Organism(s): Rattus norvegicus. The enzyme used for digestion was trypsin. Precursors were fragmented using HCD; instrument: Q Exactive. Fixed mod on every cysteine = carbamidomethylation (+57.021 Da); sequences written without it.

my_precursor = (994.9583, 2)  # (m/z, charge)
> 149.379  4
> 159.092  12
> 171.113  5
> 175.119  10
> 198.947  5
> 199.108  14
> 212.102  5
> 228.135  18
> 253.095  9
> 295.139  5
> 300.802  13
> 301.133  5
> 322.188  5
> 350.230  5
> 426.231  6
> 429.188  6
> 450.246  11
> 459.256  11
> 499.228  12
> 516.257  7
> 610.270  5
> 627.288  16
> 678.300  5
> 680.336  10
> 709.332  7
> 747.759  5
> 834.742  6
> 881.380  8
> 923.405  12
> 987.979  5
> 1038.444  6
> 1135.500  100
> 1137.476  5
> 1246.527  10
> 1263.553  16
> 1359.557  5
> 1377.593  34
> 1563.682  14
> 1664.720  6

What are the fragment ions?
175.119 y1 +R, 322.188 y2 +F, 450.246 y4 +AG, 680.336 y6 +TE, 923.405 y8 +QD, 1038.444 y9 +D, 1135.500 y10 +P, 1263.553 y11 +Q, 1377.593 y12 +N, 1563.682 y13 +W, 1664.720 y14 +T, 881.380 y15^2+ +P, 228.135 b2 +LN, 426.231 b4 +PT, 1246.527 y11-NH3, 709.332 b6-NH3, 171.113 internal-PT-CO, 199.108 internal-PT, 212.102 internal-NP, 429.188 internal-WNQ, 499.228 internal-NPTW, 627.288 internal-PTWNQ, 159.092 immonium W

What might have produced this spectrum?
1. LNPTWNQPDQDTEAGFR, probability 99%